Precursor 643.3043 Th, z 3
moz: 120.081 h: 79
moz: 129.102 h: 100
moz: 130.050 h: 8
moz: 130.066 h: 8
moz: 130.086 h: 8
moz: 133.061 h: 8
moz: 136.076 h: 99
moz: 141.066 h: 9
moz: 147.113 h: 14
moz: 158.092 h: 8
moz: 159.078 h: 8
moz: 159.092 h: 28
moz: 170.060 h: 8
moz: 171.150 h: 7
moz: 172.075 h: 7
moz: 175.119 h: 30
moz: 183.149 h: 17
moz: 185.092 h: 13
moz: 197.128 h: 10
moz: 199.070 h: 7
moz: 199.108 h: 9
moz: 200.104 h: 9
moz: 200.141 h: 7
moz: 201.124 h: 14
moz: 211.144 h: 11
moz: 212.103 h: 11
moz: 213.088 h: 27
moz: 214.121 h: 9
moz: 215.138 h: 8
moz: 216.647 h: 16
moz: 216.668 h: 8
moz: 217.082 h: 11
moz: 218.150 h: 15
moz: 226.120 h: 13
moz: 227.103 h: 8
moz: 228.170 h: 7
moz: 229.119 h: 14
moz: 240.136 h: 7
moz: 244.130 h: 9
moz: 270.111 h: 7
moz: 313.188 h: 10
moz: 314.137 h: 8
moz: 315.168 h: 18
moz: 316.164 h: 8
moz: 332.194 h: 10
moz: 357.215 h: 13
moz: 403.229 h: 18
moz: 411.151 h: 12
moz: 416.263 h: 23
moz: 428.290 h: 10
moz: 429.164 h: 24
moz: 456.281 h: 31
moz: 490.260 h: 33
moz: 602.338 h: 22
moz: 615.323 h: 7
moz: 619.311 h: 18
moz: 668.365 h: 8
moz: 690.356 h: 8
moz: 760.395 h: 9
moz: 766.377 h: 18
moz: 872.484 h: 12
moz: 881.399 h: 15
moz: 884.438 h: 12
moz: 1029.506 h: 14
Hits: {"KVEVPDTDYDFESANAK": 0.99}
Precursor error: +3.3 ppm
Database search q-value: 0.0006
Precursor neutral mass: 1926.891 Da
Residues the ladder does not order: K1-V2, P5-D6, T7-D8
Peaks accounted for:
m/z 129.102: y(1)-H2O
m/z 136.076: imm(Y)
m/z 120.081: imm(F)
m/z 490.260: y(5)
m/z 456.281: b(4)
m/z 213.088: PD internal
m/z 429.164: PDTD internal
m/z 315.168: y(3)-NH3
m/z 766.377: y(7)
m/z 619.311: y(6)
m/z 403.229: y(4)
m/z 881.399: y(8)
m/z 218.150: y(2)
m/z 229.119: VE internal
m/z 201.124: y(2)-NH3
m/z 147.113: y(1)
m/z 1029.506: b(9)-H2O
m/z 185.092: PD-CO internal
m/z 357.215: b(3)
m/z 884.438: b(8)
m/z 217.082: DT internal
m/z 211.144: b(2)-NH3
m/z 428.290: a(4)
m/z 197.128: VP internal
m/z 332.194: y(3)
m/z 668.365: b(6)
m/z 130.086: y(1)-NH3
m/z 314.137: PDT internal
m/z 199.070: DT-H2O internal
m/z 228.170: b(2)
m/z 200.141: y(2)-H2O

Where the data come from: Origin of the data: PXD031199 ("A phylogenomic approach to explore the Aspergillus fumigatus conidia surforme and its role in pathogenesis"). Sample details: material: conidial surface peptides (trypsin shaving); medium: potato dextrose agar. The protease used was trypsin. The instrument was Q Exactive HF.